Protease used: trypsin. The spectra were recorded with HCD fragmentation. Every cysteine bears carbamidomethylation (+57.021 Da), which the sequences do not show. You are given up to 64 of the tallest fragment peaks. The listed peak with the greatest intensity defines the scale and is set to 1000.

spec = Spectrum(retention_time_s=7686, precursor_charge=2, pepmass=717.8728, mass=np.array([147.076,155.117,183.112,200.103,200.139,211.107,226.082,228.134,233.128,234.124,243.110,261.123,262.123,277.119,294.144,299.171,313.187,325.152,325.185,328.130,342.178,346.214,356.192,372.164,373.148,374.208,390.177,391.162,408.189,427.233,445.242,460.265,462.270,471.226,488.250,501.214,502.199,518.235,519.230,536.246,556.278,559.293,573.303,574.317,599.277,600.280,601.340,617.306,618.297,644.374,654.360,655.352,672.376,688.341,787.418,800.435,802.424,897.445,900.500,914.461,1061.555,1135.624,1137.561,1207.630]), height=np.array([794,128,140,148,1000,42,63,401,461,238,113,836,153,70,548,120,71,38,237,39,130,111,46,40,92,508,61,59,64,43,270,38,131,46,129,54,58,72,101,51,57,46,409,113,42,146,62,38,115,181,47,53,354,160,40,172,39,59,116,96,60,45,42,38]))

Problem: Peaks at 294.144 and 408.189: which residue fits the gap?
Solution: For a gap of 114.045, the match is asparagine (N), with residue mass 114.043.

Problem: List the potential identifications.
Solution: NLPYIAQVQNFQ - 99%

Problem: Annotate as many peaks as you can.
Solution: {"y1": 147.08, "y2": 294.14, "y3": 408.19, "y4": 536.25, "b2": 228.13, "b3": 325.19, "b4": 488.25, "b5": 601.34, "b6": 672.38, "b7": 800.44, "y2-17": 277.12, "y3-18": 390.18, "y3-17": 391.16, "y4-18": 518.24, "b2-17": 211.11, "b4-17": 471.23, "b6-18": 654.36, "b6-17": 655.35, "a2": 200.14, "a6": 644.37, "int AQ": 200.10, "int PY-28": 233.13, "int QN": 243.11, "int PY": 261.12, "int AQV": 299.17, "int IAQ": 313.19, "int VQN": 342.18, "int QVQ": 356.19, "int LPY": 374.21, "int AQVQ": 427.23, "int PYIA": 445.24, "int PYIAQ": 573.30}

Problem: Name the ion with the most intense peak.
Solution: Ion: a2. m/z: 200.139. Corresponds to the first 2 residues (NL), charge 1+, minus CO.

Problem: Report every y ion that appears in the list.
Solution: y1, y2, y3 and y4.

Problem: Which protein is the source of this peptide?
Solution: Hypoxanthine phosphoribosyltransferase (AZI86_03135, A0A150WPF4, Bdellovibrio bacteriovorus), residues 165 to 176; it is shared, with other genes numbering 2.

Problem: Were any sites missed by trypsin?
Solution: It has none.